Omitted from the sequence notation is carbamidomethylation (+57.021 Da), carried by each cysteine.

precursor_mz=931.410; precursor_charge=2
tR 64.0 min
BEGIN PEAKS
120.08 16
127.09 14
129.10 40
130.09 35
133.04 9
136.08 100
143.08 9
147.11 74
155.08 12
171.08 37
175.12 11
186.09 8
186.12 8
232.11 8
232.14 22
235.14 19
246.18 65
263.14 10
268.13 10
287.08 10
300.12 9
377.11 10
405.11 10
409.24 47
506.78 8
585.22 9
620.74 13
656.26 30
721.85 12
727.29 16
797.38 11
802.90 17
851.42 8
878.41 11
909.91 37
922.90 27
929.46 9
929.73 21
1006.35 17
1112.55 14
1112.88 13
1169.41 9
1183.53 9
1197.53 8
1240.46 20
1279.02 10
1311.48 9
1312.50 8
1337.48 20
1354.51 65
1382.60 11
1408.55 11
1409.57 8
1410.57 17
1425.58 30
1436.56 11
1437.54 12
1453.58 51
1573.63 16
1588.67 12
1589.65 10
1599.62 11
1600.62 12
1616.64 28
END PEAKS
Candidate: (carb)-TCDEWDRYANVYVK, strong
Chemical formula: C81H116N22O27S
Matched intensity: 61%
Residues whose order the peaks leave open: T1-D3, E4-D6
Matched peaks: 136.08 Y immonium | 147.11 y1 | 1354.51 b10 | 246.18 y2 | 1453.58 b11 | 409.24 y3 | 129.10 y1-H2O | 130.09 y1-NH3 | 1425.58 a11 | 1616.64 b12 | 922.90 parent-NH3++ | 1240.46 b9 | 1337.48 b10-NH3 | 235.14 VY-CO internal | 1006.35 b7 | 727.29 b11++ | 620.74 b9++ | 721.85 y11++ | 1600.62 b12-NH3 iso1 | 1436.56 b11-NH3 | 1599.62 b12-NH3 | 405.11 CDE internal | 263.14 VY internal | 287.08 b2-H2O | 585.22 b8++ | 133.04 C(cam) immonium | 506.78 y8++ | 186.09 AN internal

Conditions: The protein sample was treated with trypsin for digestion. Spectrometer: LTQ Orbitrap Velos.